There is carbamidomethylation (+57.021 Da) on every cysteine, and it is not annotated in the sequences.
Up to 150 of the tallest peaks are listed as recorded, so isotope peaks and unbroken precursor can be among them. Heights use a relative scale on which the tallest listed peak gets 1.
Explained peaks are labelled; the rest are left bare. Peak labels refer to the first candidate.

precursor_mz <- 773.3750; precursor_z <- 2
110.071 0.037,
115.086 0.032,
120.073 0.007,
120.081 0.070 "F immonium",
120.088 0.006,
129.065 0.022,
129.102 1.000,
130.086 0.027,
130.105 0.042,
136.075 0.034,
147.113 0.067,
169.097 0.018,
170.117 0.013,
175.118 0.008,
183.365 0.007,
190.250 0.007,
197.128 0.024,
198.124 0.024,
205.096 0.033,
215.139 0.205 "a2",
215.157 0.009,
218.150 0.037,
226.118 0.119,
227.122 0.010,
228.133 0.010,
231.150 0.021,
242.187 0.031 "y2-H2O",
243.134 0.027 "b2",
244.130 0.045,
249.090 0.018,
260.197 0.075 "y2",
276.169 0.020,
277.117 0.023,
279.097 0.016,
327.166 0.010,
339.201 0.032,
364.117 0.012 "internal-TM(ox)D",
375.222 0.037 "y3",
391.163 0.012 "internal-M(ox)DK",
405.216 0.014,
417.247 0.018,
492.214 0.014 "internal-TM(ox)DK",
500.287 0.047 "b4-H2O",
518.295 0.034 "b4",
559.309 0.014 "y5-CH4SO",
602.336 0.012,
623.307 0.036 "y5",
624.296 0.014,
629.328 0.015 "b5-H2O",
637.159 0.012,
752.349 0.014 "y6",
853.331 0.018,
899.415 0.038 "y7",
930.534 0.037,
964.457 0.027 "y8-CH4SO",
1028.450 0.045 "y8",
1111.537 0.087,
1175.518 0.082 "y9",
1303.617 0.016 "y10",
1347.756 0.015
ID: EIKFEFETM(ox)DKL
Estimated probability: 0.90
PTMs: oxidation on M9 | Error: -5.0 ppm | Backbone bonds with an ion: 8 of 11 | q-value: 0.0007 | Source protein: Ribulose bisphosphate carboxylase large chain (cbbL, Q31NB3) | Observed mass: 1544.735 Da

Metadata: Material from Synechococcus elongatus PCC 7942 = FACHB-805 was analysed. The sample: strain: PCC 7942; material: cells; genotype: sucrose export strain (CscB-SPS); extract: streptavidin-enriched biotinylated proteins; comparison: CikB-APEX2 bait versus parent strain without fusion. Digestion of the proteins employed trypsin. Instrument of acquisition: Q Exactive. Fragment m/z values are singly charged equivalents where a charge could be assigned, and as recorded otherwise.